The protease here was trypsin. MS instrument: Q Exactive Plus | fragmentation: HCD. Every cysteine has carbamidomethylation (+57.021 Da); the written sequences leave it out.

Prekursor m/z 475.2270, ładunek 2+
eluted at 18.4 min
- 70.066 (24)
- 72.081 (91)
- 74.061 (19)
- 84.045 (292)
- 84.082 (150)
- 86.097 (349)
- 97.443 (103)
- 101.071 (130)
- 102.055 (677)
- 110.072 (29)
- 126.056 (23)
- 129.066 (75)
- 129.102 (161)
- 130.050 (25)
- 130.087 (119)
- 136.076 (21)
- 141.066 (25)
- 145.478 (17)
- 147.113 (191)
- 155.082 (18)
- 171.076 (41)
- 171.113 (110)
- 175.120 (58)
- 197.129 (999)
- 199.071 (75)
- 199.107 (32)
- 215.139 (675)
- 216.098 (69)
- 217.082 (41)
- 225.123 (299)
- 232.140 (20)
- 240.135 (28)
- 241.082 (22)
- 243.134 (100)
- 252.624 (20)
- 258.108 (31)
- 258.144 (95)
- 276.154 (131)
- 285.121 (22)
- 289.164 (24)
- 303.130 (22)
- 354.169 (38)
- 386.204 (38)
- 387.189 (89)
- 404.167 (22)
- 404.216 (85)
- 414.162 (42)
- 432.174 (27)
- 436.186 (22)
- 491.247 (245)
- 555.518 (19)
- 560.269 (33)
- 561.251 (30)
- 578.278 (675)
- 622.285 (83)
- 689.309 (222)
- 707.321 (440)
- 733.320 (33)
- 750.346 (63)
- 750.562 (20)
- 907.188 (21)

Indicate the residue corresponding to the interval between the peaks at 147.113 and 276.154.
The separation is 129.041, consistent with glutamate (E) at residue mass 129.043.

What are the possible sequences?
ELESSQEK
Confidence: very high

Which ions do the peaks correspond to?
y1 (147.113); y2 (276.154); y3 (404.216); y4 (491.247); y5 (578.278); y6 (707.321); b2 (243.134); y1-H2O (129.102); y1-NH3 (130.087); y2-H2O (258.144); y3-H2O (386.204); y3-NH3 (387.189); y5-H2O (560.269); y5-NH3 (561.251); y6-H2O (689.309); b2-H2O (225.123); a1 (102.055); a2 (215.139); int(ES-H2O) (199.071); int(SQ) (216.098); int(ES) (217.082); int(QE) (258.108); int(SSQ-H2O) (285.121); int(SSQ) (303.130); int(ESSQ) (432.174); imm E-H2O (84.045); imm K-NH3 (84.082); imm L/I (86.097); imm Q (101.071)

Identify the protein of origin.
Neuron navigator 1 (Nav1, Q8CH77), residues 1087 to 1094.

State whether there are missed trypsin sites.
No missed cleavages.

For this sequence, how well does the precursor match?
A theoretical m/z of 475.2273 puts the error at -0.6 ppm.

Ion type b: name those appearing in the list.
b2.